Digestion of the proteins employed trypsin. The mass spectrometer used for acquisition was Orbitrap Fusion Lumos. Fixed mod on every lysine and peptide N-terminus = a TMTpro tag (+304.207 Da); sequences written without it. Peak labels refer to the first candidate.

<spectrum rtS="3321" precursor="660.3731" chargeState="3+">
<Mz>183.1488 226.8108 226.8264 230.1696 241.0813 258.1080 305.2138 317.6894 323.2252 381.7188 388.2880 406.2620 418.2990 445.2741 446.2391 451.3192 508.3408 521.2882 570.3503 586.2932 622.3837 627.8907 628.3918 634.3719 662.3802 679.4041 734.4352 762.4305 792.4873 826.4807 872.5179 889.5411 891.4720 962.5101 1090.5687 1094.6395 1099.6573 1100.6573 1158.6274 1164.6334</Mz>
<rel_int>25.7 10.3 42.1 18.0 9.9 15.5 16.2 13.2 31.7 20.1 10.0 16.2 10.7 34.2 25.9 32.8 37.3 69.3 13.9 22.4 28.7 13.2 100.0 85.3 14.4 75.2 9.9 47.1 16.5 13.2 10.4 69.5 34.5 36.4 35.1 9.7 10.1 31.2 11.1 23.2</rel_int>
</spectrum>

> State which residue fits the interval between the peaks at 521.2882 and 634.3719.
The difference is 113.0837, which corresponds to leucine or isoleucine (L/I), residue mass 113.0841.

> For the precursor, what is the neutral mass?
The expression (m/z − 1.00728) × 3 evaluates to 1978.097 Da.

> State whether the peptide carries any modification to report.
Yes, specifically deamidation on N2.

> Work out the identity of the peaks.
{"258.1080": "int. QE", "305.2138": "whole tag", "406.2620": "b1", "445.2741": "y6²⁺", "451.3192": "y1", "508.3408": "y2", "521.2882": "b2", "622.3837": "y3", "634.3719": "b3", "662.3802": "y4-NH3", "679.4041": "y4", "734.4352": "a4", "762.4305": "b4", "792.4873": "y5", "872.5179": "y6-NH3", "889.5411": "y6", "891.4720": "b5", "962.5101": "b6", "1090.5687": "b7"}

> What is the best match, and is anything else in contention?
1. TN[+0.9840]LQEAQPLGNGK 99%